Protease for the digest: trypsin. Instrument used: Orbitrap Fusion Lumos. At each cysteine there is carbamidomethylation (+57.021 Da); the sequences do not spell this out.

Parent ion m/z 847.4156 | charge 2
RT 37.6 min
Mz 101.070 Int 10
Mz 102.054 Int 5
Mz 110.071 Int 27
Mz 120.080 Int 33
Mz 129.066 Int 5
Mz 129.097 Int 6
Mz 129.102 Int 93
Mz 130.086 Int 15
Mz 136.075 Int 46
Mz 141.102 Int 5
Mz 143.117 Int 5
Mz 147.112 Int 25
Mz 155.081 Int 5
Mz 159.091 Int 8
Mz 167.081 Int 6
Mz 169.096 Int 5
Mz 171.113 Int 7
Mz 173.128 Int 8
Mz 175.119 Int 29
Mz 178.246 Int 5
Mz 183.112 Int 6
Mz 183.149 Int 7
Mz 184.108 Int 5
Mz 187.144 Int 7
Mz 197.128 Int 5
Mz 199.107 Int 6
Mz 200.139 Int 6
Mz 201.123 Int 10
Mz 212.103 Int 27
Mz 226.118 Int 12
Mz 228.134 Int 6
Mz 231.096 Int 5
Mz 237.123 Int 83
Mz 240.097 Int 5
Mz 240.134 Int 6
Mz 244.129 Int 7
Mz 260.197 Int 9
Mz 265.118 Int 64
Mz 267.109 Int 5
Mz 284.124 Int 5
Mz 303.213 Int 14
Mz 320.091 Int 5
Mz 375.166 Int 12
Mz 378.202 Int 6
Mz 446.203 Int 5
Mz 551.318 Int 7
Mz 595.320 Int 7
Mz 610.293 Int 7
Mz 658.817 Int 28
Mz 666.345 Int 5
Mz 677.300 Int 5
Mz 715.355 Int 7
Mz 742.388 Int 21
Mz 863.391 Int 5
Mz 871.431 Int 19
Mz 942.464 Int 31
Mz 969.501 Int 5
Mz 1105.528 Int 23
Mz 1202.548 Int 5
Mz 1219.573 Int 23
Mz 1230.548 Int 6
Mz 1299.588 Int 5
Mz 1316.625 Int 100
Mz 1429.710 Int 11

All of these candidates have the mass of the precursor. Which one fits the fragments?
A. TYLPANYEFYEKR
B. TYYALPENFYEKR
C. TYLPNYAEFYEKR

Best fit: C
Tally of matched b and y ions: 13 for A, 7 for B and 15 for C.

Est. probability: 99%
Identified fragments: imm E at 102.054, imm F at 120.080, imm Y at 136.075, y1 at 175.119, int. PN-CO at 184.108, int. PN at 212.103, a2 at 237.123, b2 at 265.118, y2 at 303.213, int. PNY at 375.166, b3 at 378.202, int. PNYA at 446.203, y4 at 595.320, y9^2 at 610.293, y10^2 at 658.817, y11^2 at 715.355, y5 at 742.388, y6 at 871.431, y7 at 942.464, y8 at 1105.528, y9-NH3 at 1202.548, y9 at 1219.573, y10-NH3 at 1299.588, y10 at 1316.625, y11 at 1429.710